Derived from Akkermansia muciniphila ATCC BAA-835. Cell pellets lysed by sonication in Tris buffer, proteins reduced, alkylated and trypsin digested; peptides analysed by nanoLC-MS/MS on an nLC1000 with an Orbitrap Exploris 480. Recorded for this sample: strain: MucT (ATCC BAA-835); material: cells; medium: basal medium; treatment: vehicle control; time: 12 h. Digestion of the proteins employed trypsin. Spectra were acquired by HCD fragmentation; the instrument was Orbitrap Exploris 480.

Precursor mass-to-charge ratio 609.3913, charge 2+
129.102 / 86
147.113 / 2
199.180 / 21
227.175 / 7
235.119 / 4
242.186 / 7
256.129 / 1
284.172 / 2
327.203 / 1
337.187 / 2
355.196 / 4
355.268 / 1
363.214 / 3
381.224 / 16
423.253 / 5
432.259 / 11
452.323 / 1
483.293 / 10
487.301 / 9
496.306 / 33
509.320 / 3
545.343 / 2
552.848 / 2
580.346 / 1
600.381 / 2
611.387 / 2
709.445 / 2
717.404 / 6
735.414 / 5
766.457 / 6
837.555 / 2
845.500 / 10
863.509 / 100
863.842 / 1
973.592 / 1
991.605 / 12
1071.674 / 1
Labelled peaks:
| m/z | ion |
|---|---|
| 147.113 | y1 +K |
| 284.172 | y2 +H |
| 381.224 | y3 +P |
| 509.320 | y4 +K |
| 766.457 | y7 +GTV |
| 863.509 | y8 +P |
| 432.259 | y8^2 |
| 991.605 | y9 +K |
| 496.306 | y9^2 |
| 552.848 | y10^2 +I |
| 227.175 | b2 +II |
| 355.268 | b3 +K |
| 452.323 | b4 +P |
| 837.555 | b8 |
| 1071.674 | b10 +PH |
| 129.102 | y1-H2O |
| 363.214 | y3-H2O |
| 845.500 | y8-H2O |
| 423.253 | y8-H2O^2 |
| 973.592 | y9-H2O |
| 487.301 | y9-H2O^2 |
| 199.180 | a2 |
| 600.381 | precursor-H2O^2 |
| 235.119 | PH internal |
| 242.186 | IK internal |
| 256.129 | PGT internal |
| 355.196 | PGTV internal |
| 483.293 | PGTVK internal |
| 580.346 | PGTVKP internal |
Best candidate: IIKPGTVKPHK
Est. probability: 99%
Close rivals: -
Modified residues: none; Elemental formula: C57H100N16O13; Theoretical neutral mass: 1216.7656 Da; Share of listed intensity explained: 94%; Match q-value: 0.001; Protein: Elongation factor Tu (tuf, B2UQY9); Position in protein: 293-303; Species: Akkermansia muciniphila; Termini: one end was not made by the enzyme; Residues whose order the peaks leave open: G5-V7